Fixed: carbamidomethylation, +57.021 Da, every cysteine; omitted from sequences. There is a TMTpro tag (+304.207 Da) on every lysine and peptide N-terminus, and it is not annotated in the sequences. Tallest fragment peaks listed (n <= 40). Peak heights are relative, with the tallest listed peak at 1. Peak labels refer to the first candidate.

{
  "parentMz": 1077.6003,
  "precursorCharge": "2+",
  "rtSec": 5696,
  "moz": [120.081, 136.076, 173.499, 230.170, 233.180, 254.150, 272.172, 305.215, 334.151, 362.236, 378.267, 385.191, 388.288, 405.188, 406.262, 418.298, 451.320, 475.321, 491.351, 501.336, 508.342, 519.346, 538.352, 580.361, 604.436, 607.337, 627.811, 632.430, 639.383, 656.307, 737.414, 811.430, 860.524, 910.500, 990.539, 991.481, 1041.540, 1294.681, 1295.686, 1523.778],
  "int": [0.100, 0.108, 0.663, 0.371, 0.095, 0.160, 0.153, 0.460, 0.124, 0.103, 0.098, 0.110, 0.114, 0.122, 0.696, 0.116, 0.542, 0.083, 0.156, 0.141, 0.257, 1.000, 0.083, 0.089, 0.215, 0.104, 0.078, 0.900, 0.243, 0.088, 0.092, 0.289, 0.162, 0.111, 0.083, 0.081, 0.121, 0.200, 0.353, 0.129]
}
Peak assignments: 519.346 = b2, 632.430 = b3, 406.262 = b1, 451.320 = y1, 305.215 = tag ion, 811.430 = y5, 508.342 = y2, 639.383 = y3, 604.436 = a3, 1294.681 = y10, 860.524 = b5, 254.150 = int PGV, 491.351 = a2, 501.336 = b2-H2O, 1041.540 = y7, 910.500 = y6, 385.191 = int MPGV, 378.267 = a1
Peptide candidates: {"TLLPMPGVMVGDMGK": "very strong, 99%"}
Monoisotopic mass: 2153.1908 Da | Intensity explained: 64% | Bond coverage: 10 of 14 | Protein: Peroxisomal acyl-coenzyme A oxidase 3 (Acox3, Q63448) | Position in protein: 235-249 | Taxon: Rattus norvegicus | Measured neutral mass: 2153.186 Da | Residues the ladder does not order: P4-M5, P6-V8, G11-D12

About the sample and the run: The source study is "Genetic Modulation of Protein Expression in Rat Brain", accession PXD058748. The sample material stems from Rattus norvegicus. The sample: material: whole brain. The proteins had been digested by trypsin. Spectra from Orbitrap Fusion, fragmentation method HCD.